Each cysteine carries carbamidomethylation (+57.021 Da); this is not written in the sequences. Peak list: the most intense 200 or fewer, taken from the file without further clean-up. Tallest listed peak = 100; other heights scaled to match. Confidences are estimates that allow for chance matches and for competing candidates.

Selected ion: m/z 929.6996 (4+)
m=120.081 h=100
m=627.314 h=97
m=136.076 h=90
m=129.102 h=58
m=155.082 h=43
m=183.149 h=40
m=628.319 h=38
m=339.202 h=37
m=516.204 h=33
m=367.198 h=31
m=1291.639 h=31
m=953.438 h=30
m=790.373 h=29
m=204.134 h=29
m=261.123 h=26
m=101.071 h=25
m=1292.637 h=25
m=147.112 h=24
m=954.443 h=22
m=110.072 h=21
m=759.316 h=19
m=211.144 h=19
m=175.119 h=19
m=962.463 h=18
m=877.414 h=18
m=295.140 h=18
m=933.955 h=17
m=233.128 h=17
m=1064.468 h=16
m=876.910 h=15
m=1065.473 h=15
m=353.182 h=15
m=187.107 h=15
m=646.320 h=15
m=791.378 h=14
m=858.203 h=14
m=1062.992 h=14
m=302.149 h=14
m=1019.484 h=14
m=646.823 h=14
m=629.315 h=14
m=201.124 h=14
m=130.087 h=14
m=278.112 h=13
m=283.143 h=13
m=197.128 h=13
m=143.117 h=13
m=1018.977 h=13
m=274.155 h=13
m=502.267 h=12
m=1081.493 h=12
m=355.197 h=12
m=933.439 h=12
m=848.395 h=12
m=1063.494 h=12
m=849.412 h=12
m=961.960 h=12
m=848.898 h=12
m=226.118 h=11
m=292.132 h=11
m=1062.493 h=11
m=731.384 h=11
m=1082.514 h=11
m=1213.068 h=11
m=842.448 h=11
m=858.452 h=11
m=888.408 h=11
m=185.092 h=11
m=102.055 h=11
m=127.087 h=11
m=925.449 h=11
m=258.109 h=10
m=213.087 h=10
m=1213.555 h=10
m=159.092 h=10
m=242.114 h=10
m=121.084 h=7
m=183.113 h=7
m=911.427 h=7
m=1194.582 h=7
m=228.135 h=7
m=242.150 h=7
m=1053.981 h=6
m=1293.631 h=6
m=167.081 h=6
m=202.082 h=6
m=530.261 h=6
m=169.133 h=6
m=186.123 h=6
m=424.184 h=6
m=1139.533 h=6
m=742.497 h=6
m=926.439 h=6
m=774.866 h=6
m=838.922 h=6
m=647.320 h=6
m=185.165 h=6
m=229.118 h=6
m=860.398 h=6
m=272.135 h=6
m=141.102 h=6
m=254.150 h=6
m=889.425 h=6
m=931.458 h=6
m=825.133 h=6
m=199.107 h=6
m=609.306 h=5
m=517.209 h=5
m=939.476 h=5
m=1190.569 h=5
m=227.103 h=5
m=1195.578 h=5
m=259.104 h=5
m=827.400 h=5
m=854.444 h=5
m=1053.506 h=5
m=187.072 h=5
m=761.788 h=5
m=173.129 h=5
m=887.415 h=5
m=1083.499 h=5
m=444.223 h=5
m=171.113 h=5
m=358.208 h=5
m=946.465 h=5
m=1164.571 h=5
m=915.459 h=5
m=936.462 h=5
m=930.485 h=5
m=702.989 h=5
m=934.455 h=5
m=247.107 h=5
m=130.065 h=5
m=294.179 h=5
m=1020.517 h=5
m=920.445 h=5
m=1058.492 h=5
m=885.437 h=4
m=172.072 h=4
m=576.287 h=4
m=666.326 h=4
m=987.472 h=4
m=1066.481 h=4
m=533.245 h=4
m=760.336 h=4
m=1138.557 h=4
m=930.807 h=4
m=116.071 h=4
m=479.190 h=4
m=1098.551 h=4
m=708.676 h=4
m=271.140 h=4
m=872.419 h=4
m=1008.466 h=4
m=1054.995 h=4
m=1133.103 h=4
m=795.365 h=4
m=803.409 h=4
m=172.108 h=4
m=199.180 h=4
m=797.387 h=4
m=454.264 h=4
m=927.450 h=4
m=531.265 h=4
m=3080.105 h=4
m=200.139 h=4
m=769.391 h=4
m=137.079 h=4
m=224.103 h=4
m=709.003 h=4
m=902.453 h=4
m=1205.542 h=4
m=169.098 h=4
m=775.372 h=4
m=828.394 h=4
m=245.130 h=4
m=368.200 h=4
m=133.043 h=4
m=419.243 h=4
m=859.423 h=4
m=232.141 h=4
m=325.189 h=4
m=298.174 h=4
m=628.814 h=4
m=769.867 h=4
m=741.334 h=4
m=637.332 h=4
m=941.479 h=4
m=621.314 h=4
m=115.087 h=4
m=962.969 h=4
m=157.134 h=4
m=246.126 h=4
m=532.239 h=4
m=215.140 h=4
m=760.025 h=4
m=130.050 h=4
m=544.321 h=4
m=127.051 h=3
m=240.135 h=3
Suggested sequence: RDEDKDKVGNVEYFGLGNSPGFPLQYYPYYGK
How sure: near certain
Modifications: none | Formula: C172H243N41O52 | Precursor error: +1.7 ppm | Matched intensity: 68% | Bond coverage: 22 of 31 | Protein match: Sodium/potassium-transporting ATPase subunit beta-1 (ATP1B1, P05026) | Residues: 217-248 | Protein's organism: Homo sapiens | Order not fixed by the main ion series: R1-D2, E3-D4, K5-D6, V8-Y13, P20-G21
Ions assigned:
imm. F 120.081
y5 627.314
imm. Y 136.076
y1-H2O 129.102
int(PG) 155.082
int(PL-CO) 183.149
y5 M+1 628.319
int(PLQ) 339.202
b4 516.204
y3 367.198
y10 1291.639
y7 953.438
y6 790.373
y2 204.134
int(YP) 261.123
imm. Q 101.071
y10 M+1 1292.637
y1 147.112
y7 M+1 954.443
b6 759.316
int(PL) 211.144
b17(2+) M+1 962.463
b15(2+) M+1 877.414
int(YP-CO) 233.128
y8-NH3 1064.468
b15(2+) 876.910
y8-NH3 M+1 1065.473
y2-NH3 187.107
y10(2+) 646.320
y6 M+1 791.378
b19(2+) M+1 1062.992
int(PGF) 302.149
b18(2+) M+1 1019.484
y10(2+) M+1 646.823
int(VE-CO) 201.124
y1-NH3 130.087
int(GL-CO) 143.117
b18(2+) 1018.977
int(PLQY) 502.267
y8 1081.493
b16(2+) 933.439
b14(2+) 848.395
b19(2+) M+2 1063.494
b17(2+) 961.960
b14(2+) M+1 848.898
b19(2+) 1062.493
b22(2+) 1213.068
y15-H2O(2+) 888.408
int(SP) 185.092
imm. E 102.055
int(PG-CO) 127.087
precursor-NH3(4+) 925.449
int(SPG) 242.114
imm. F M+1 121.084
y9 1194.582
int(GLG) 228.135
int(LQ) 242.150
b19-NH3(2+) 1053.981
y10 M+2 1293.631
int(SP-H2O) 167.081
int(NS) 202.082
y4 530.261
y2-H2O 186.123
int(YYP) 424.184
b21(2+) 1139.533
b13(2+) 774.866
y10(2+) M+2 647.320
int(VE) 229.118
b2 272.135
b4 M+1 517.209
b31(3+) 1190.569
y9 M+1 1195.578
int(GNS) 259.104
b19-H2O(2+) 1053.506
b7 887.415
int(GL) 171.113
int(FPL) 358.208
int(GN) 172.072
y8-NH3 M+2 1066.481
b19(3+) 708.676
int(VGN) 271.140
y4 M+1 531.265
imm. Y M+1 137.079
int(SPG-H2O) 224.103
b13(2+) M+1 775.372
int(FP) 245.130
y3 M+1 368.200
a7 859.423
b17(2+) M+2 962.969
b21(3+) 760.025

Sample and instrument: Sampled organism(s): Homo sapiens. Recorded for this sample: strain: ZR-75-1; material: cultured breast cancer cells; health: breast carcinoma cell line; method: label-free LC-MS/MS, Q Exactive. The peptides come from proteins digested with trypsin. Fragmentation by HCD.